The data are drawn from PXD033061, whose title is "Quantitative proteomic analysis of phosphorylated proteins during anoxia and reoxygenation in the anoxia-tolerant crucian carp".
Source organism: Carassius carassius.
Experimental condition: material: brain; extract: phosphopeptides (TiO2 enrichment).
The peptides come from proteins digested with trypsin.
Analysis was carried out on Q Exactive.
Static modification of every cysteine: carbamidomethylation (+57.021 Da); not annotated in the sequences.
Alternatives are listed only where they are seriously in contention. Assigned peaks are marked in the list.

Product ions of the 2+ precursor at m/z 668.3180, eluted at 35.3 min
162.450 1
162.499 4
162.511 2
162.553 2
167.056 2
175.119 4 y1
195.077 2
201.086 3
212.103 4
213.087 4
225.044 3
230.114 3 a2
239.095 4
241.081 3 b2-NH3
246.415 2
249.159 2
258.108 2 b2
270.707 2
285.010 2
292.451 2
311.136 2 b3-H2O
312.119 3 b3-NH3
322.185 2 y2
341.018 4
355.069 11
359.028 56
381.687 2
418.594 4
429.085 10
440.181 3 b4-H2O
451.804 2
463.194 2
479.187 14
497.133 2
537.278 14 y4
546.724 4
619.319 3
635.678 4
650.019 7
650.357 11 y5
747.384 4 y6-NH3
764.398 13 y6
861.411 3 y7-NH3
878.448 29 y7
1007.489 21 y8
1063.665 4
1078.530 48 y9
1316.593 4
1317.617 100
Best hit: QEAENNLNTFR
Estimated confidence: 99%
PTMs: none; Theoretical neutral mass: 1334.6215 Da; Precursor mass error: -0.0 ppm; Intensity explained: 38%; Cleavages seen: 8 of 10; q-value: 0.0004